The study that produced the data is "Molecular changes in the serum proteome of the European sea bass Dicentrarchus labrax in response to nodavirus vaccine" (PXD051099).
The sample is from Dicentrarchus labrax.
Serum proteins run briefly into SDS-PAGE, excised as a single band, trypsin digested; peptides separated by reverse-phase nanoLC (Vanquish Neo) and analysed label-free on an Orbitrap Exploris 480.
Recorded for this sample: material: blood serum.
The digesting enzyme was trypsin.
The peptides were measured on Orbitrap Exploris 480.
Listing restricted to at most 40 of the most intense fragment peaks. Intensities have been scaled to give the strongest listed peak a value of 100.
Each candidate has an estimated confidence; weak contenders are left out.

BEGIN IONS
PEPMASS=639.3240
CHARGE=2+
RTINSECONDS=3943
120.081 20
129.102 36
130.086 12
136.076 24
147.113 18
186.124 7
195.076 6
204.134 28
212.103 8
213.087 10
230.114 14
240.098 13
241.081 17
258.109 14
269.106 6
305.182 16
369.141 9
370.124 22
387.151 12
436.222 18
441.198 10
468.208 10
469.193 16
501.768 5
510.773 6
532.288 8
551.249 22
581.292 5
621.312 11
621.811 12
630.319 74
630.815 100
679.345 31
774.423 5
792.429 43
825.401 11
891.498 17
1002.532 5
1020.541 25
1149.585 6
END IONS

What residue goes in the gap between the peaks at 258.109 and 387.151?
That is a gap of 129.042, so it matches glutamate (E) (residue mass 129.043).

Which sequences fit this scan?
1. QEEVLKDMTGK (99%)

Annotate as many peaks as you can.
precursor-NH3 2+ (630.815); precursor-H2O 2+ (630.319); y7 (792.429); y1-H2O (129.102); y6 (679.345); y2 (204.134); y9 (1020.541); y5 (551.249); b3-NH3 (370.124); y1 (147.113); y4 (436.222); y8 (891.498); b2-NH3 (241.081); b4-NH3 (469.193); y3 (305.182); b2 (258.109); a2 (230.114); b2-H2O (240.098); b3 (387.151); y1-NH3 (130.086); b7-NH3 (825.401); b4-H2O (468.208); b3-H2O (369.141); y2-H2O (186.124); y10 (1149.585); y9 2+ (510.773); b5-H2O (581.292); y9-H2O (1002.532); y7-H2O (774.423); y9-H2O 2+ (501.768)